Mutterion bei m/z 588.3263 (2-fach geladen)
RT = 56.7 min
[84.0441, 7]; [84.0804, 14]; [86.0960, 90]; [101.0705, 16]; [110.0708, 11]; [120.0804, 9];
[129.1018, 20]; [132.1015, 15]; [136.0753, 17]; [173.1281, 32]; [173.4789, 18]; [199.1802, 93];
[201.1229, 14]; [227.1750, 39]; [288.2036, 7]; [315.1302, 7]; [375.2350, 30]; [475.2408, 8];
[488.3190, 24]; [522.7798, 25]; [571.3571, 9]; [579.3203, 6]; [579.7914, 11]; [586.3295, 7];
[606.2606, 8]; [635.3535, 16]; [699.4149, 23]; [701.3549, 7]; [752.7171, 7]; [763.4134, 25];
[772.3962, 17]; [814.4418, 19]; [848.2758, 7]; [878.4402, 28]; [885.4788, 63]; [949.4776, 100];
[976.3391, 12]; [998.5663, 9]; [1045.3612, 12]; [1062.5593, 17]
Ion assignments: 949.4776 -> y8, 199.1802 -> a2, 86.0960 -> L/I immonium, 885.4788 -> y8-CH4SO, 227.1750 -> b2, 173.1281 -> internal-IS-CO, 375.2350 -> y3, 878.4402 -> y7, 522.7798 -> b9++, 763.4134 -> y6, 488.3190 -> y4, 699.4149 -> y6-CH4SO, 814.4418 -> y7-CH4SO, 1062.5593 -> y9, 101.0705 -> Q immonium, 635.3535 -> y5, 132.1015 -> y1, 201.1229 -> internal-IS, 571.3571 -> y5-CH4SO, 998.5663 -> y9-CH4SO, 475.2408 -> y8++, 288.2036 -> y2, 315.1302 -> internal-ADQ, 84.0441 -> Q-NH3 immonium, 579.3203 -> precursor-H2O++
Call: LLADQM[Oxidation]ISRI (secure, 99%)
PTMs: oxidation on M6; Formula: C50H90N14O16S; Explained intensity: 80%; Bonds covered: 9 of 9; Neutral mass: 1174.638 Da

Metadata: organism=Homo sapiens. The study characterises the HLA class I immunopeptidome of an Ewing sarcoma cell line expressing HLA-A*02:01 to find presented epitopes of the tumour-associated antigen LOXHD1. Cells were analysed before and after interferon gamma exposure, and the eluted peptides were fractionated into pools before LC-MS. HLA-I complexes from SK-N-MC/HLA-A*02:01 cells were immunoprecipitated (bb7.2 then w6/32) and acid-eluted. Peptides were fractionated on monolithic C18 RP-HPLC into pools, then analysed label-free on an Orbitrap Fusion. No protease step here; the peptides were measured undigested. Which instrument and fragmentation? Orbitrap Fusion and HCD.